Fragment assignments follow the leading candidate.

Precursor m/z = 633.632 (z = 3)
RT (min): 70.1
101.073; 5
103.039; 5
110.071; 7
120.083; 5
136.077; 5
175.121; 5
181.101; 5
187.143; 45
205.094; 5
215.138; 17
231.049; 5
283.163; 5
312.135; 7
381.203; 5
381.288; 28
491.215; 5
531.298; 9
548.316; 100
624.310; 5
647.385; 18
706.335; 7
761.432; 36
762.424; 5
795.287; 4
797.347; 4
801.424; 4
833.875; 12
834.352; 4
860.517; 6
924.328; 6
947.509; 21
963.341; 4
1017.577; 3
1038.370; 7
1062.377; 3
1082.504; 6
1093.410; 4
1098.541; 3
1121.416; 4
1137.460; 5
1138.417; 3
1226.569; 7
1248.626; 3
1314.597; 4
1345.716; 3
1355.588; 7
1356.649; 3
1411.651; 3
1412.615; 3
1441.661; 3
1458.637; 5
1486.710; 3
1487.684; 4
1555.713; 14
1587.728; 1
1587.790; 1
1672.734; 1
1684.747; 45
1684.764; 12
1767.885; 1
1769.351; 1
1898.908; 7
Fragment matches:
175.121  y1 +R
548.316  y4 +PLY
647.385  y5 +V
761.432  y6 +N
1355.588  y9 +C[+305.0682]SV
1587.728  y11 +TM
1684.747  y12 +P
215.138  b2 +TL
531.298  y4-NH3
833.875  y12-H2O^2
834.352  y12-NH3^2
187.143  a2
924.328  PTMC[+305.0682]SV internal
136.077  imm(Y)
Leading candidate: TLPTMC[+305.0682]SVNVPLYR 85%; alternatively none of these 15%
Elemental formula: C80H131N21O26S3 | Calculated monoisotopic mass: 1897.8736 Da | Bonds covered: 7 of 13 | Neutral mass: 1897.874 Da | Residues whose order the peaks leave open: T1-L2, T4-M5, C6-V8, P11-Y13

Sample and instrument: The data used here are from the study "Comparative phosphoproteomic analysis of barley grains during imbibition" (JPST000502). The sample: organism: Hordeum vulgare; strain: Golden Promise; material: embryo; extract: phosphopeptide enrichment (HAMMOC, titania). The digestion used trypsin. Spectrometer: TripleTOF 5600.